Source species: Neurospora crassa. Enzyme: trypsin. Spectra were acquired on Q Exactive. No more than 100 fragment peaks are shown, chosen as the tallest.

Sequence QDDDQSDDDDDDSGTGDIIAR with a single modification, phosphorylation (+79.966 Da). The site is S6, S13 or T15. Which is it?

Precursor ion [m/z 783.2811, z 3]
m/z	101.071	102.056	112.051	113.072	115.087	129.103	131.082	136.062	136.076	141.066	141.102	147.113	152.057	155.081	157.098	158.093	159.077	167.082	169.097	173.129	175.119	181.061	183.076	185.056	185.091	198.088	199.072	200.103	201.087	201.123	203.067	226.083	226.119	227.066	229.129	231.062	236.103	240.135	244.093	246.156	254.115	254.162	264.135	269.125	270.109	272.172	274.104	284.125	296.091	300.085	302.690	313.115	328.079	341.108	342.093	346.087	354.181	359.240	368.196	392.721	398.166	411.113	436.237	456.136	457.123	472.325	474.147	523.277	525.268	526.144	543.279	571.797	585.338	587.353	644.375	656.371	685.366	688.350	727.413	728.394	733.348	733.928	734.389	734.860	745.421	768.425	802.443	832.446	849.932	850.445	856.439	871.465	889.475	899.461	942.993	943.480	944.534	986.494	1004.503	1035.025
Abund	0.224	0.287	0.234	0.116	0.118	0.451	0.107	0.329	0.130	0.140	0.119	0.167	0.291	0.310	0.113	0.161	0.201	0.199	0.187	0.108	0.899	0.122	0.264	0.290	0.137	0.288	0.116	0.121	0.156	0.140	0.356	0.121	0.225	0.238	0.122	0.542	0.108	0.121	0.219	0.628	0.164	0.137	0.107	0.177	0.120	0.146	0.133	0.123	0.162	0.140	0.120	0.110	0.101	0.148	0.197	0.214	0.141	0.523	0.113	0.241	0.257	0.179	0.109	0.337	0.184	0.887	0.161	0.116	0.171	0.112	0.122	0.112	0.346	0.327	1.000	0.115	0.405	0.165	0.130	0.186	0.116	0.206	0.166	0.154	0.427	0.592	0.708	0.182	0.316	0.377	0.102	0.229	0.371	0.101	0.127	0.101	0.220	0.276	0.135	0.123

Fits S6, not S13: y9 at 889.475 and y10 at 1004.503. y7 at 745.421, y8 at 802.443 and y9 at 889.475 can be matched with the modification on S6, but not with it on T15. The residue carrying it is S6: QDDDQS[Phospho]DDDDDDSGTGDIIAR.

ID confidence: fairly high, 95%
Peak labels: 644.38 y6, 175.12 y1, 472.33 y4, 802.44 y8, 246.16 y2, 359.24 y3, 745.42 y7, 889.48 y9, 456.14 b4-H2O, 587.35 y5, 986.49 y10-H2O, 392.72 y8-H2O^2+, 227.07 b2-NH3, 871.47 y9-H2O, 101.07 a1, 244.09 b2, 346.09 internal DDD, 342.09 b3-NH3, 728.39 y7-NH3, 457.12 b4-NH3, 158.09 y1-NH3, 474.15 b4, 341.11 b3-H2O, 1004.50 y10, 274.10 internal TGD, 727.41 y7-H2O, 229.13 y2-NH3, 226.08 b2-H2O, 436.24 y9-H2O^2+